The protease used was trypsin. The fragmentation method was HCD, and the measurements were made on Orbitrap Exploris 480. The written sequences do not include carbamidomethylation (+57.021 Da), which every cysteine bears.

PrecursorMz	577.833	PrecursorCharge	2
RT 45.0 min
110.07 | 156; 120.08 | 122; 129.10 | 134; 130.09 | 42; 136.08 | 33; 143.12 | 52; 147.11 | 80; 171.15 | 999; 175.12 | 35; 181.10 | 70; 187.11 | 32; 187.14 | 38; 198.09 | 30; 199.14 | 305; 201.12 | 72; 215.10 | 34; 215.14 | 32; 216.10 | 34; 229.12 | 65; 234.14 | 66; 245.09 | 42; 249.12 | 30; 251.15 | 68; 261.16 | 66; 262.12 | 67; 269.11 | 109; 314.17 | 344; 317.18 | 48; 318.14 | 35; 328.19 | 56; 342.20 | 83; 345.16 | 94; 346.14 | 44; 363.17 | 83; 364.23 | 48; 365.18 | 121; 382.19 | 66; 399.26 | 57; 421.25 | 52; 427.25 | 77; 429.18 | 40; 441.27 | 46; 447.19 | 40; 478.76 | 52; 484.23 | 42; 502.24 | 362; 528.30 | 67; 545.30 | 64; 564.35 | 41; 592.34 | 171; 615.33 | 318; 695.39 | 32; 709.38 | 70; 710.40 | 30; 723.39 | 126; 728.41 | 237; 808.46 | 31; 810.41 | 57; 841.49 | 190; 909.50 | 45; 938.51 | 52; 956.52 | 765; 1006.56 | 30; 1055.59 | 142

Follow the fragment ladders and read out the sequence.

Precursor at m/z 577.833 and 2+, hence neutral mass 1153.651 Da.

For the y series, read from the C-terminus and start from water plus a proton (19.018):
y1 147.11: +128.09 = K
y2 234.14: +87.03 = S
y3 365.18: +131.04 = M
y4 502.24: +137.06 = H
y5 615.33: +113.09 = L/I
y6 728.41: +113.08 = L/I
y7 841.49: +113.08 = L/I
y8 956.52: +115.03 = D
y9 1055.59: +99.07 = V
From: last y ion; to: whole peptide (MH+); difference: 99.07 = V

From the N-terminus, the b series, with one proton (1.007) as its origin:
b2 199.14: +198.13 = maybe V + V
b3 314.17: +115.03 = D
b4 427.25: +113.08 = L/I

Spectrum assigned to VVDLIIHMSK (calc. 1153.653 Da). Telling L from I takes more than these masses.

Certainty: 99%
Interpreted peaks: immonium H (110.07); y1-18 (129.10); y1-17 (130.09); y1 (147.11); a2 (171.15); int. VD-28 (187.11); b2 (199.14); int. DL-28 (201.12); int. VD (215.10); int. DL (229.12); y2 (234.14); int. IH (251.15); int. HM (269.11); b3 (314.17); int. VDL (328.19); int. DLI (342.20); int. IIH (364.23); y3 (365.18); int. IHM (382.19); a4 (399.26); y7^2 (421.25); b4 (427.25); int. VDLI (441.27); y8^2 (478.76); y4-18 (484.23); y4 (502.24); y9^2 (528.30); y5 (615.33); y6-18 (710.40); y6 (728.41); y7 (841.49); y8-18 (938.51); y8 (956.52); y9 (1055.59)
Apparently also in the isolation window: M[Oxidation]PTVSFTIGGK [z=2] - b2 (245.09); y3 (261.16); y7 (709.38); y8 (808.46); y9 (909.50); y10 (1006.56)